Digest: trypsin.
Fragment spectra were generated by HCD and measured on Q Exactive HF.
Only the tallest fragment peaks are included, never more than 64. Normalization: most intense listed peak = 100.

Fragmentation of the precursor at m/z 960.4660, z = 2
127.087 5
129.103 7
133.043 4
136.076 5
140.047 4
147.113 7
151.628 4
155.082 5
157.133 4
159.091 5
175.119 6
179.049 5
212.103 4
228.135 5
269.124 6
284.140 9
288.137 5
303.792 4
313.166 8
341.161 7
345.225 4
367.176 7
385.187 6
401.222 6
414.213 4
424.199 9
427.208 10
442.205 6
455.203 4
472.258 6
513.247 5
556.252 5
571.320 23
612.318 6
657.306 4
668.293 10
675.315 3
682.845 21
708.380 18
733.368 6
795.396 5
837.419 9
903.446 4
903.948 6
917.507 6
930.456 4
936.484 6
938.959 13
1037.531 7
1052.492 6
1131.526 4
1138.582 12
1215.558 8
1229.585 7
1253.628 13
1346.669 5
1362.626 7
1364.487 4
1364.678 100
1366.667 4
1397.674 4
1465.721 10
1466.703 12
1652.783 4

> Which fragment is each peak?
[(175.12, "y1"), (345.23, "y3"), (571.32, "y5"), (708.38, "y6"), (837.42, "y7"), (936.48, "y8"), (1037.53, "y9"), (1138.58, "y10"), (1364.68, "y12"), (682.85, "y12(2+)"), (1465.72, "y13"), (733.37, "y13(2+)"), (903.45, "y16(2+)"), (269.12, "b3"), (455.20, "b4"), (556.25, "b5"), (675.32, "b12(2+)"), (1346.67, "y12-H2O"), (427.21, "a4"), (127.09, "internal-GP-CO"), (155.08, "internal-GP"), (284.14, "internal-PW"), (288.14, "internal-WT"), (341.16, "internal-GPW"), (367.18, "internal-PWT-H2O"), (385.19, "internal-PWT"), (442.21, "internal-GPWT"), (657.31, "internal-PETTVE"), (159.09, "imm. W"), (903.95, "y16(2+) 13C")]

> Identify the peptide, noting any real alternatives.
[Carbamyl]-AGPWTPETTVEHPEAVR (probable, 85%) / something else (unlikely, 15%)

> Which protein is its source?
Betaine--homocysteine S-methyltransferase 1-like isoform X1 (LOC116297504, A0A6P8I1E8, Actinia tenebrosa), residues 35 to 51.

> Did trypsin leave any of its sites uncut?
The peptide contains none.

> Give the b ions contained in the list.
b3, b4, b5 and b12.